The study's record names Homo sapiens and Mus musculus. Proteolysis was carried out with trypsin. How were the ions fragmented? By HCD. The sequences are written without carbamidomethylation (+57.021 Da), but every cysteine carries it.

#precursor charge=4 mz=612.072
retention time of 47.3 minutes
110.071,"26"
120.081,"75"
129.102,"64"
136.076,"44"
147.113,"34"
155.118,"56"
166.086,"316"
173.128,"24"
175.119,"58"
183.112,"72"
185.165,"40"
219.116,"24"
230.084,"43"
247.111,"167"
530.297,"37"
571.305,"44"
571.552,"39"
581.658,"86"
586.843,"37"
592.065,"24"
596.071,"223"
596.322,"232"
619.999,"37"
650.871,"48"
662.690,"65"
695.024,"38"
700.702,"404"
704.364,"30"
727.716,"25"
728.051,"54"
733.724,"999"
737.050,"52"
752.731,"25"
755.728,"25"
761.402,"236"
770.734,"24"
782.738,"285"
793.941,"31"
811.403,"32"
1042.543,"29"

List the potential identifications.
VM(+15.99)VNQDRASQQINALRSEITR
Estimated probability: 99%
Alternatives: nothing close

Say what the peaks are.
175.119 -> y1, 183.112 -> b2-64, 219.116 -> a2, 247.111 -> b2, 530.297 -> y9^2+, 581.658 -> y15^3+, 586.843 -> y10^2+, 596.071 -> p-64^4+, 596.322 -> p-64^4+ M+1, 619.999 -> y16^3+, 650.871 -> y11^2+, 662.690 -> y17^3+, 700.702 -> y18^3+, 733.724 -> y19^3+, 782.738 -> y20^3+, 793.941 -> y14^2+

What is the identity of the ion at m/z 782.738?
The peak at m/z 782.738 is y20^3+: the last 20 residues (MVNQDRASQQINALRSEITR), charge 3+.

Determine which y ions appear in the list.
y1, y9, y10, y11, y14, y15, y16, y17, y18, y19 and y20.